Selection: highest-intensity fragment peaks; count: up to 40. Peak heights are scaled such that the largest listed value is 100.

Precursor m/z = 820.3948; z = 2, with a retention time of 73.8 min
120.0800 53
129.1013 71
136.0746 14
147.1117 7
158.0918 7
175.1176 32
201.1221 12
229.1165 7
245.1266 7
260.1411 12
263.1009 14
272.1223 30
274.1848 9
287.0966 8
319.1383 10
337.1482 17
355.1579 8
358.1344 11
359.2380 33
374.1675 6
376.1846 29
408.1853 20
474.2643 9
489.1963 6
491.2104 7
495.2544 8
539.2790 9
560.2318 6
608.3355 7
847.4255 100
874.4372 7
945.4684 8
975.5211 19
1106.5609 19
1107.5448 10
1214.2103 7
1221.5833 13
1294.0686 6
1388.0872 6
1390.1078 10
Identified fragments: [(175.1176, "y1 +R"), (359.2380, "y3 +AL"), (474.2643, "y4 +D"), (847.4255, "y7 +PFE"), (975.5211, "y8 +K"), (1106.5609, "y9 +M"), (1221.5833, "y10 +D"), (272.1223, "b2 +[+43.0058]-DL"), (158.0918, "y1-NH3"), (245.1266, "int. PF"), (260.1411, "int. MK"), (263.1009, "int. FD"), (374.1675, "int. PFE"), (376.1846, "int. LFD"), (489.1963, "int. PFED"), (560.2318, "int. PFEDA"), (120.0800, "imm F")]
Top candidate: [+43.0058]-DLFDMKPFEDALR [high]
Modified residues: carbamylation on the N-terminus
Monoisotopic mass: 1638.7712 Da
Explained intensity: 59%
Backbone bonds with an ion: 8 of 12
Order taken from the database: D1-L2, P7-E9, A11-L12

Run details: Biological source: Homo sapiens. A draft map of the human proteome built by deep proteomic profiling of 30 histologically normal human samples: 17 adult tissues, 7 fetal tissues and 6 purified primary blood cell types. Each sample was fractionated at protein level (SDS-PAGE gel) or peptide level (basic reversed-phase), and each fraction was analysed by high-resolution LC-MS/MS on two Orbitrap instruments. Recorded for this sample: clinical group: histologically normal; time: adult; material: CD4+ T cells; extract: basic reversed-phase peptide fractionation; method: basic reversed-phase fractionation, LTQ Orbitrap Velos; fraction: 19. The peptides come from proteins digested with trypsin. Fragmentation was done with HCD.